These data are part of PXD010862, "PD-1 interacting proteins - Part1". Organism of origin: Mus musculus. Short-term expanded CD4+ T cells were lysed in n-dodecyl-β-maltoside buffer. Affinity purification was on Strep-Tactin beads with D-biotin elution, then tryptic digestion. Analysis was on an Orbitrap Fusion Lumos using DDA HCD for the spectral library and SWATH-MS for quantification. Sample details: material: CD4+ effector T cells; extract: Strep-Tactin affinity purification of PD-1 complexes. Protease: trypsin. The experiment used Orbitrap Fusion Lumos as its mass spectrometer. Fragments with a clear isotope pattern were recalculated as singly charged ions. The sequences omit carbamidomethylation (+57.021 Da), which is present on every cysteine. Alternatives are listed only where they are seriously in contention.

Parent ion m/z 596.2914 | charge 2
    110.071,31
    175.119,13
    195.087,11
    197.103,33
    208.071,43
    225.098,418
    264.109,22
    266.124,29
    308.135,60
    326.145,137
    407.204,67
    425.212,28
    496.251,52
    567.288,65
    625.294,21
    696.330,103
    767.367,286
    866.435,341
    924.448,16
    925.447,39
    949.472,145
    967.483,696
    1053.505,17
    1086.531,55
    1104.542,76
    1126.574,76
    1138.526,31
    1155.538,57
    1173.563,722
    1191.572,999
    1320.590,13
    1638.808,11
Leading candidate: SHTVAEASYAR [confident, 99%]
Mods: none | Molecular formula: C50H78N16O18 | Theoretical neutral mass: 1190.5680 Da | Mass error: +0.2 ppm | Explained intensity: 77% | Bond coverage: 8 of 10 | Taxon: Mus musculus
Peak labels:
110.071  imm(H)
175.119  y1
197.103  a2
225.098  b2
308.135  b3-H2O
326.145  b3
407.204  b4-H2O
425.212  b4
496.251  b5
567.288  y5
625.294  b6
696.330  b7
767.367  y7
866.435  y8
949.472  y9-H2O
967.483  y9
1086.531  y10-H2O
1104.542  y10
1191.572  precursor